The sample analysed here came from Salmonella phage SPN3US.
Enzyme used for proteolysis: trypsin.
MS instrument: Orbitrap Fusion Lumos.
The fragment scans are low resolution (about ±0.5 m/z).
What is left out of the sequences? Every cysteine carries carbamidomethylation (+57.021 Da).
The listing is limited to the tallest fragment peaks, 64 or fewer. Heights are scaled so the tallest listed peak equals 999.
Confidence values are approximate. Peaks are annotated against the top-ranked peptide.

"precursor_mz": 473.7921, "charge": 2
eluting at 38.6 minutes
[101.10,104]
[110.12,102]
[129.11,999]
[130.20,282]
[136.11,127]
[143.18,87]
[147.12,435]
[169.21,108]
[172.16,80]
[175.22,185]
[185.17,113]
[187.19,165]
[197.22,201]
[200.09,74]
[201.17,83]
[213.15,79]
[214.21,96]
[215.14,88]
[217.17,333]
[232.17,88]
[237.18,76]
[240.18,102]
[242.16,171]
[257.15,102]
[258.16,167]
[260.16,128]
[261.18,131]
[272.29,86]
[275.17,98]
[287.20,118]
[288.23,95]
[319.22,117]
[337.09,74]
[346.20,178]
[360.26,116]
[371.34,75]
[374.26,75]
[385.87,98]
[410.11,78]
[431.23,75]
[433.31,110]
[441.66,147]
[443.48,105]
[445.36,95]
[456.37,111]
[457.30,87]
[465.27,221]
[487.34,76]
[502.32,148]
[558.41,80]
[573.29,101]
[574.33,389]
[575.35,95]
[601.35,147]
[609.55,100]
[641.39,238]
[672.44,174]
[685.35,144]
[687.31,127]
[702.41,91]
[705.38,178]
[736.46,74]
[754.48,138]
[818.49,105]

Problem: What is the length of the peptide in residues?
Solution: Its length is 8 residues.

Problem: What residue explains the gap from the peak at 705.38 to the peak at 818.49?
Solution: A gap of 113.11 fits leucine or isoleucine (L/I), residue mass 113.08.

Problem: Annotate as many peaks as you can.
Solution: {"147.12": "y1 +K", "275.17": "y2 +Q", "346.20": "y3 +A", "445.36": "y4 +V", "558.41": "y5 +L", "705.38": "y6 +M(ox)", "818.49": "y7 +I", "242.16": "b2 +KI", "502.32": "b4 +M(ox)L", "601.35": "b5 +V", "672.44": "b6 +A", "129.11": "y1-18", "257.15": "y2-18", "258.16": "y2-17", "371.34": "b3-18", "101.10": "a1", "214.21": "a2"}

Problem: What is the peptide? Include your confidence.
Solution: KIM(ox)LVAQK [99%]

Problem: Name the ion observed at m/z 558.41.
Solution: m/z 558.41 represents y5, namely the last 5 residues (LVAQK), charge 1+.

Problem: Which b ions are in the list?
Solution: b2, b4, b5 and b6.